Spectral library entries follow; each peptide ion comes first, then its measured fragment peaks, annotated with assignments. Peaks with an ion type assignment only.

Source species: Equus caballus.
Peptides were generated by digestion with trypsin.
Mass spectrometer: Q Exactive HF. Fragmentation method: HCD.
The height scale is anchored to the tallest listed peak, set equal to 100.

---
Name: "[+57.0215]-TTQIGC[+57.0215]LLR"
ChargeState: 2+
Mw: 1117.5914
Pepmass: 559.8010
mass_to_charge: [101.071,131.081,158.092,159.076,175.119,232.129,242.113,271.177,299.172,618.338,731.423,842.460,859.482,960.528]
RelativeIntensity: [35,41,32,22,80,18,28,25,32,100,72,27,92,32]
label: ["imm. Q","a1","y1-NH3","b1","y1","a2","b2-H2O","y2-NH3","int QIG","y5","y6","y7-NH3","y7","y8"]
Posterior probability: 85%